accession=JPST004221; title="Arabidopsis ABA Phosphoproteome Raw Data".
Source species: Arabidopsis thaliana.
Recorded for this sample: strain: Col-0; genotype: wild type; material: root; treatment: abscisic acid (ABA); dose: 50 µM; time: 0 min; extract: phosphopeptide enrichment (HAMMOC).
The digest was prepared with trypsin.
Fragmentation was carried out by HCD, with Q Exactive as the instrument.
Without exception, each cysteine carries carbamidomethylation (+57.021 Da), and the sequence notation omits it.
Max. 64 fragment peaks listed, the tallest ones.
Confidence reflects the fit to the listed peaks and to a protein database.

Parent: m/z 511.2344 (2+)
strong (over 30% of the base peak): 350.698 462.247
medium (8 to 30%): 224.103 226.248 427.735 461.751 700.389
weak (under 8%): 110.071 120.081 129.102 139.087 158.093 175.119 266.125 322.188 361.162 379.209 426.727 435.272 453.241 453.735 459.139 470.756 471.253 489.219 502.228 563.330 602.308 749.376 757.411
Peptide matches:
- S[Phospho]PGHQLFR: 0.99
PTMs: phosphorylation on S1
Elemental formula: C42H65N14O14P
Intensity explained: 81%
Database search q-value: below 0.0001
Order taken from the database: none
Fragment ions: immonium H at 110.071; immonium F at 120.081; y1-NH3 at 158.093; y1 at 175.119; b3-H3PO4 at 224.103; internal HQ at 266.125; y2 at 322.188; y5 2+ at 350.698; b4-H3PO4 at 361.162; y6 2+ at 379.209; y7 2+ at 427.735; y3 at 435.272; b4 at 459.139; precursor-H3PO4 2+ at 462.247; b5-H3PO4 at 489.219; precursor-H2O 2+ at 502.228; y4 at 563.330; b6-H3PO4 at 602.308; y5 at 700.389; b7-H3PO4 at 749.376; y6 at 757.411